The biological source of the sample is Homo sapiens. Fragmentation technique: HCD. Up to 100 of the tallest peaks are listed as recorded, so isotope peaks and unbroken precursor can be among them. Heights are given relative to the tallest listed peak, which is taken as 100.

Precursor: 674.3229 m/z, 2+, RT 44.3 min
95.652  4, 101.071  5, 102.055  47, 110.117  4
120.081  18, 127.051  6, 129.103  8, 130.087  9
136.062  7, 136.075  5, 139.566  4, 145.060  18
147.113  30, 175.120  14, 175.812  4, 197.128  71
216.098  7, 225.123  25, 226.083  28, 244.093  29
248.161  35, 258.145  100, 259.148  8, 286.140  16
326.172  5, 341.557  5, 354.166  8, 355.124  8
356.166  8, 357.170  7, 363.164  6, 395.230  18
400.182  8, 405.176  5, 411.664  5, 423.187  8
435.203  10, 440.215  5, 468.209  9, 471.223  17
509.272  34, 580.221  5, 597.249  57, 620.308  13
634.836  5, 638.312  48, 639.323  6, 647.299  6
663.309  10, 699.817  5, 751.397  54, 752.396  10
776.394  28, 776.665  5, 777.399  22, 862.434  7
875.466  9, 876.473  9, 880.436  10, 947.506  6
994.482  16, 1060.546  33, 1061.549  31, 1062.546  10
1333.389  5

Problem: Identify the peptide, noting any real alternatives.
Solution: [Gln->pyro-Glu]-QLENELENFTK
Confidence: firm

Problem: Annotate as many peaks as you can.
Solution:
immonium Q: 101.071
immonium E: 102.055
immonium F: 120.081
y_1-H2O: 129.103
y_1-NH3: 130.087
y_1: 147.113
a_2: 197.128
internal-EN-CO: 216.098
b_2: 225.123
internal-EN-H2O: 226.083
internal-EN: 244.093
y_2: 248.161
a_3: 326.172
b_3: 354.166
internal-NFT: 363.164
y_3: 395.230
a_4: 440.215
b_4: 468.209
y_4: 509.272
b_5-NH3: 580.221
b_5: 597.249
y_5-H2O: 620.308
y_5: 638.312
y_6: 751.397
y_6 iso1: 752.396
y_7-H2O: 862.434
y_7: 880.436
y_8: 994.482

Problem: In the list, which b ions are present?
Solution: b2, b3, b4 and b5.